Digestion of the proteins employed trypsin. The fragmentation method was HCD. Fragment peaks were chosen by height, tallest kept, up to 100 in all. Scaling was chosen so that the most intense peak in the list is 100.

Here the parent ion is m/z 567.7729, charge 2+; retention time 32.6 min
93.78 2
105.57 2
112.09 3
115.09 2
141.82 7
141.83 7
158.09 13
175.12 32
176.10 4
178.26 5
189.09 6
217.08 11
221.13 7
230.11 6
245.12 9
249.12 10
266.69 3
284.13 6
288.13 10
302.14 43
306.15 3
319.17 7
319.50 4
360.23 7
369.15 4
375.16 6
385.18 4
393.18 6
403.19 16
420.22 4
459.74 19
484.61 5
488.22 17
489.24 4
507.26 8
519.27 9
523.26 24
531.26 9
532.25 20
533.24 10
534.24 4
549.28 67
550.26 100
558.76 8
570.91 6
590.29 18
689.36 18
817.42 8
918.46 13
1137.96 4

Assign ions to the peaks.
175.12 [y1 +R], 360.23 [y3 +KG], 590.29 [y5 +DD], 689.36 [y6 +V], 817.42 [y7 +Q], 918.46 [y8 +T], 459.74 [y8++], 217.08 [b2 +SE], 158.09 [y1-NH3], 189.09 [a2], 558.76 [precursor-H2O++], 112.09 [immonium R-NH3]

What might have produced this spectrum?
SETQVDDKGR
Confidence: confident

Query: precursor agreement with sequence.
Taking 567.7729 as the calculated m/z, the error equals 0.0 ppm.

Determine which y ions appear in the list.
y1, y3, y5, y6, y7 and y8.

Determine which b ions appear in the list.
b2.